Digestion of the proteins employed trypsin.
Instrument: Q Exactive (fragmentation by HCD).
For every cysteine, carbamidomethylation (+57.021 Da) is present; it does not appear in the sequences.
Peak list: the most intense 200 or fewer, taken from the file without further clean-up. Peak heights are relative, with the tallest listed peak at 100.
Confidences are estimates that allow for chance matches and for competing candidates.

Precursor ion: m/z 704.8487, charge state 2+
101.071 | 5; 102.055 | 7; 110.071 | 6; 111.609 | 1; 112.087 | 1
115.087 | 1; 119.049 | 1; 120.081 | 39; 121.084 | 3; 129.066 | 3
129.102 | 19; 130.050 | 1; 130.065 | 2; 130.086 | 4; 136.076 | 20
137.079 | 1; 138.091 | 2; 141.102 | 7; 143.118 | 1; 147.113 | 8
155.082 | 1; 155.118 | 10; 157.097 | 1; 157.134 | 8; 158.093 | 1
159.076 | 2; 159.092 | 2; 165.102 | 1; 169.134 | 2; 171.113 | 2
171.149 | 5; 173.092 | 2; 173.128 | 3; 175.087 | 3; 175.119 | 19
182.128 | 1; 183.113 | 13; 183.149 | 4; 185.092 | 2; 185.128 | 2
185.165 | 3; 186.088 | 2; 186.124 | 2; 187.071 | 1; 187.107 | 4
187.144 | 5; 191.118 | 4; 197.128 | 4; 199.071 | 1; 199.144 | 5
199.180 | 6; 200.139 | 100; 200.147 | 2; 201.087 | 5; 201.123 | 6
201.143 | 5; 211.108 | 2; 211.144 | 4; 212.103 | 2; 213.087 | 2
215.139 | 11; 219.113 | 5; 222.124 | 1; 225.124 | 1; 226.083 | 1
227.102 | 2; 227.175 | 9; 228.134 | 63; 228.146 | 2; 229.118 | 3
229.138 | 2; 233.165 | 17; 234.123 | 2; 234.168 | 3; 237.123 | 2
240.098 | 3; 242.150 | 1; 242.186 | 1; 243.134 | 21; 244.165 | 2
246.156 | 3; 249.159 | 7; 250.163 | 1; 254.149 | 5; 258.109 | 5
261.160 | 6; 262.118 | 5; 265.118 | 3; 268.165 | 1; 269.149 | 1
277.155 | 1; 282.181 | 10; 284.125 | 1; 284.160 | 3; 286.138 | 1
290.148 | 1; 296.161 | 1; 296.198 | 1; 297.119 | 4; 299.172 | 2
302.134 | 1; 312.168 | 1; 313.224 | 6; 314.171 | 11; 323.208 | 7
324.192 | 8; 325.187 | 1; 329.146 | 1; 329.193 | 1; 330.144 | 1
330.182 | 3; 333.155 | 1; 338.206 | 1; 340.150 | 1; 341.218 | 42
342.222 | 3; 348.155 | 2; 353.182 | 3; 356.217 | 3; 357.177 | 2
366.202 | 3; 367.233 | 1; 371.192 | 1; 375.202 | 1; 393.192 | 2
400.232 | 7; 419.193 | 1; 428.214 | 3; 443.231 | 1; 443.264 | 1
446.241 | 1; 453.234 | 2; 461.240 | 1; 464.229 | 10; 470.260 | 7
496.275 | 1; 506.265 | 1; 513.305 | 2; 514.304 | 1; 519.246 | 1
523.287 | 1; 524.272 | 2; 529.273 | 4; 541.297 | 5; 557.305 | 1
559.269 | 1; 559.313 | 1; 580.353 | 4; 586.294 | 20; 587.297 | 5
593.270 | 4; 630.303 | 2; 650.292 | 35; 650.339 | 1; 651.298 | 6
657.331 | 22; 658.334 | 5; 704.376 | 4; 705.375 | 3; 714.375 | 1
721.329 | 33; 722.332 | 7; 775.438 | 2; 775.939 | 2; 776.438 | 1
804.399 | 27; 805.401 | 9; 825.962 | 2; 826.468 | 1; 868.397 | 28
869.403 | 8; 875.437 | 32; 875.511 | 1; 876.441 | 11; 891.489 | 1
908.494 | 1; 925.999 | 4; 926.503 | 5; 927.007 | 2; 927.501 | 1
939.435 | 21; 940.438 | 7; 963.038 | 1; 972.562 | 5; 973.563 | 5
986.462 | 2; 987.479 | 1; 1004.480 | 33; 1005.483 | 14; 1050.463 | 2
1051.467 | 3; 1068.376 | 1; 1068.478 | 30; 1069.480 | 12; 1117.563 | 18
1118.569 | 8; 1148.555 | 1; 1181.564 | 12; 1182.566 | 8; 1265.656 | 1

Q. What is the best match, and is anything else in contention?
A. NLLEAFAGESMAR
Probability: 99%
Close rivals: none found

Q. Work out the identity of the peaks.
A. 101.07 internal AG-CO; 102.06 imm(E); 112.09 imm(R-NH3); 120.08 imm(F); 121.08 imm(F) 13C; 129.07 internal AG; 158.09 y1-NH3; 159.08 internal GE-CO; 173.09 internal EA-CO; 175.12 y1; 187.07 internal GE; 191.12 internal AF-CO; 199.18 internal LL-CO; 200.14 a2; 201.09 internal EA; 211.11 b2-NH3; 215.14 internal LE-CO; 219.11 internal AF; 225.12 internal LE-H2O; 227.18 internal LL; 228.13 b2; 228.15 y2-H2O; 229.14 b2 13C; 240.10 internal AGE-H2O; 243.13 internal LE; 246.16 y2; 258.11 internal AGE; 290.15 internal AFA; 296.16 internal LEA-H2O; 313.22 a3; 314.17 internal LEA; 323.21 b3-H2O; 324.19 b3-NH3; 330.14 internal EAF-H2O; 338.21 internal LLE-H2O; 341.22 b3; 342.22 b3 13C; 348.16 internal EAF; 356.22 internal LLE; 419.19 internal EAFA; 453.23 b4-NH3; 461.24 internal LEAF; 464.23 y4; 470.26 b4; 513.31 a5; 523.29 b5-H2O; 524.27 b5-NH3; 541.30 b5; 593.27 y5; 650.29 y6; 651.30 y6 13C; 721.33 y7; 722.33 y7 13C; 868.40 y8; 869.40 y8 13C; 939.44 y9; 940.44 y9 13C; 1050.46 y10-H2O; 1068.48 y10; 1069.48 y10 13C; 1181.56 y11; 1182.57 y11 13C

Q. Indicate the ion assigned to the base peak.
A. It is a2 at m/z 200.139: the first 2 residues (NL), charge 1+, minus CO.

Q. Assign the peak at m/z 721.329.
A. At m/z 721.329 the ion is y7, which denotes the last 7 residues (AGESMAR), charge 1+.

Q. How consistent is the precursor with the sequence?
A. Calculated m/z 704.8481 implies an error of +0.8 ppm.